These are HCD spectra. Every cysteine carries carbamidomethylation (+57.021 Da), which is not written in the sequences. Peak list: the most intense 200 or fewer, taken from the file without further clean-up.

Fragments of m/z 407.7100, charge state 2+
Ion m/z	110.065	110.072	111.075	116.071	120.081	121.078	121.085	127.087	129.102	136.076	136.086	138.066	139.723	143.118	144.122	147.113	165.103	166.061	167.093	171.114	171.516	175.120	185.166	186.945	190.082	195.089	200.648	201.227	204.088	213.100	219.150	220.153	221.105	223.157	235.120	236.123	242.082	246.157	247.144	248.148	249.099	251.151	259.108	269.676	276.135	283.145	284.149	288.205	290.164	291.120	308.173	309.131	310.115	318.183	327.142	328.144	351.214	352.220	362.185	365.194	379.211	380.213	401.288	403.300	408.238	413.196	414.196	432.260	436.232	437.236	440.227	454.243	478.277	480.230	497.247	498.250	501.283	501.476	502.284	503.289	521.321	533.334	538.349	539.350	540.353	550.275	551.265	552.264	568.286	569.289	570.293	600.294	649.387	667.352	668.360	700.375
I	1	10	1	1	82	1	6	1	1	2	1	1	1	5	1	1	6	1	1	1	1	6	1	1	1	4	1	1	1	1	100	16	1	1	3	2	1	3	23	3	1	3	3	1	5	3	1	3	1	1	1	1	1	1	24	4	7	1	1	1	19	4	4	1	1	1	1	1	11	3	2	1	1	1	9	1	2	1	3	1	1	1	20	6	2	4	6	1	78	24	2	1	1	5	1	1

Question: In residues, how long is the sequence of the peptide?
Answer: Its length is 8 residues.

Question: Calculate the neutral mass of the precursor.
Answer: Take the m/z, subtract 1.00728, multiply what remains by 2, and you get 813.405 Da.

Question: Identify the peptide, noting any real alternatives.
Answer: {"FVAGIHGN": "probable"}

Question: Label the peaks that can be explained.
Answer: {"110.07": "H immonium", "111.08": "H immonium isotope", "120.08": "F immonium", "121.09": "F immonium isotope", "143.12": "VA-CO internal", "144.12": "VA-CO internal isotope", "167.09": "HG-CO internal", "171.11": "VA internal", "190.08": "y2", "195.09": "HG internal", "219.15": "a2", "220.15": "a2 isotope", "223.16": "IH-CO internal", "247.14": "b2", "248.15": "b2 isotope", "251.15": "IH internal", "276.14": "y6-NH3^2", "308.17": "GIH internal", "309.13": "y3-H2O", "310.12": "y3-NH3", "318.18": "b3", "327.14": "y3", "328.14": "y3 isotope", "365.19": "GIHG internal", "379.21": "AGIH internal", "380.21": "AGIH internal isotope", "440.23": "y4", "497.25": "y5", "498.25": "y5 isotope", "551.27": "y6-NH3", "552.26": "y6-NH3 isotope", "568.29": "y6", "569.29": "y6 isotope", "570.29": "y6 2nd isotope", "667.35": "y7", "668.36": "y7 isotope"}